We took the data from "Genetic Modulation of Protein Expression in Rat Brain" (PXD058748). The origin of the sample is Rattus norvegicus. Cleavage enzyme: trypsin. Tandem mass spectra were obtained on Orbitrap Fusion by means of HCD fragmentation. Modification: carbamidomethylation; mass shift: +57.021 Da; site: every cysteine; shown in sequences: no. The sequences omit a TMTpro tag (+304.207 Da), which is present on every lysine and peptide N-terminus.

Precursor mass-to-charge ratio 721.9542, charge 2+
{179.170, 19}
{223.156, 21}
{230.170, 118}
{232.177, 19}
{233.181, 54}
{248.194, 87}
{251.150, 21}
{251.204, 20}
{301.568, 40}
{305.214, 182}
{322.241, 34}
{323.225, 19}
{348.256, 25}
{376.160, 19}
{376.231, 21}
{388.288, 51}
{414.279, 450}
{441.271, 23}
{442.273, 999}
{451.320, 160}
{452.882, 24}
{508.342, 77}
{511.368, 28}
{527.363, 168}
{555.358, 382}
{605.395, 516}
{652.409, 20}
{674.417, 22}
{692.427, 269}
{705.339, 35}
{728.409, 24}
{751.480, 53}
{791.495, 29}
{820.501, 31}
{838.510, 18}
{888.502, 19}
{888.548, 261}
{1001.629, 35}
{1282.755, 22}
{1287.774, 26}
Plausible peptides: {"HLPVSPGK": "99%"}
Modified residues: only the fixed ones | Elemental formula: C54[13C]14H113N13[15N]4O16 | Mass error: +2.5 ppm | Share of listed intensity explained: 83% | Precursor neutral mass: 1441.894 Da | Residues whose order the peaks leave open: none
Matched peaks:
intact tag: 305.21
a(1): 414.28
b(1): 442.27
y(1): 451.32
y(2): 508.34
a(2): 527.36
b(2): 555.36
y(3): 605.40
b(3): 652.41
y(4)-H2O: 674.42
y(4): 692.43
b(4): 751.48
y(5): 791.50
b(5)-H2O: 820.50
b(5): 838.51
y(6): 888.55
y(7): 1001.63